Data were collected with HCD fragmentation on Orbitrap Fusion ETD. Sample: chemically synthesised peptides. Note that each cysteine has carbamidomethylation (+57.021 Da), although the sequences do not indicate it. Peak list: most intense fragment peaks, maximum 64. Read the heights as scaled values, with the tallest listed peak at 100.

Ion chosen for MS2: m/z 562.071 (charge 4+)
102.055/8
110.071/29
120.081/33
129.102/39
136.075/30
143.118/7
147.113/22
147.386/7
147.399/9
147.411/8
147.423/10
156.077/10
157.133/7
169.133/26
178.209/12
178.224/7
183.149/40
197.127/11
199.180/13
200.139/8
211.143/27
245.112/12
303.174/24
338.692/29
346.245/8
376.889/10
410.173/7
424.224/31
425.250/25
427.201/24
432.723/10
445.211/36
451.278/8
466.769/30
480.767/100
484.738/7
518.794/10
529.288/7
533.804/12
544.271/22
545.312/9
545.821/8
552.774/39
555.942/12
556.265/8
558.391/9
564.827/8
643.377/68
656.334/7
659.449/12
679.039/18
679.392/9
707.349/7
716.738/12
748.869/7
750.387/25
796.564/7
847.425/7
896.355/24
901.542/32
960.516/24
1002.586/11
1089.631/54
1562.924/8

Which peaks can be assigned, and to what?
b10^2	480.767
y13^2	643.377
y11	1089.631
a2	183.149
y1-H2O	129.102
y9	901.542
b7^2	338.692
imm. H	110.071
b2	211.143
int(PV-CO)	169.133
b10	960.516
b6^2	303.174
y1	147.113
y21^3	679.039
y6	659.449
y22^4	533.804
int(PV)	197.127
y10	1002.586
y11^2	545.312
y5	558.391
int(AK)	200.139
y9^2	451.278
y3	346.245
y11^2+i	545.821
b11^2	529.288

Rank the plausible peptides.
{"IPVASHAVGQPVSTGGQTLVAKK": "very high, 99%"}